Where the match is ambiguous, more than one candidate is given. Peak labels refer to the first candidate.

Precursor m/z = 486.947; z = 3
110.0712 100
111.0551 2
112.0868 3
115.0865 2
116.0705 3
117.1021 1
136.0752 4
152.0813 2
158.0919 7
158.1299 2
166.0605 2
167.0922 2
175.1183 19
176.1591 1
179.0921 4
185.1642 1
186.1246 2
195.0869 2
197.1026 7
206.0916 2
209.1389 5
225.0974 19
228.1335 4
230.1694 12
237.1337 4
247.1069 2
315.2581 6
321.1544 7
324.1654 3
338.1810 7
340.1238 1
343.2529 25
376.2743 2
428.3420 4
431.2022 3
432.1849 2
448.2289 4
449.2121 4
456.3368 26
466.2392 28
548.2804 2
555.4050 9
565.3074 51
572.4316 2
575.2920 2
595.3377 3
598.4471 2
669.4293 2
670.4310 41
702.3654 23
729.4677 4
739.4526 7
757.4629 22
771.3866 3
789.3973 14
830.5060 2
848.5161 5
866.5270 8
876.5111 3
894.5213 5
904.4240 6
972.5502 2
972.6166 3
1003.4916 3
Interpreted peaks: 175.1183 is y1 +R, 338.1810 is y2 +Y, 466.2392 is y3 +Q, 565.3074 is y4 +V, 702.3654 is y5 +H, 789.3973 is y6 +S, 904.4240 is y7 +D, 1003.4916 is y8 +V, 343.2529 is b1 +(+229.16)-L, 456.3368 is b2 +I, 555.4050 is b3 +V, 670.4310 is b4 +D, 757.4629 is b5 +S, 894.5213 is b6 +H, 158.0919 is y1-NH3, 321.1544 is y2-NH3, 448.2289 is y3-H2O, 449.2121 is y3-NH3, 548.2804 is y4-NH3, 771.3866 is y6-H2O, 739.4526 is b5-H2O, 876.5111 is b6-H2O, 315.2581 is a1, 428.3420 is a2, 729.4677 is a5, 866.5270 is a6, 197.1026 is int(SH-CO), 209.1389 is int(HV-CO), 225.0974 is int(SH), 228.1335 is int(VQ), 237.1337 is int(HV), 324.1654 is int(SHV), 340.1238 is int(DSH), 110.0712 is imm H, 112.0868 is imm R-NH3, 136.0752 is imm Y, 230.1694 is tag ion
Suggested sequence: (+229.16)-LIVDSHVQYR
Reliability: very high, 99%
Formula: C63[13C]4H108N17[15N]O18 | Backbone bonds with an ion: 9 of 9 | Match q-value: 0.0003 | Protein match: MPN domain-containing protein (NEMVEDRAFT_v1g185061, A7S335) | Residues: 495-504 | Species: Nematostella vectensis | Precursor neutral mass: 1457.819 Da | Order taken from the database: none

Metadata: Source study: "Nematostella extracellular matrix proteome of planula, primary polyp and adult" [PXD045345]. The origin of the sample is Nematostella vectensis. Sample conditions: material: decellularized mesoglea (extracellular matrix). Peptides were generated by digestion with trypsin. The experiment used Q Exactive as its mass spectrometer.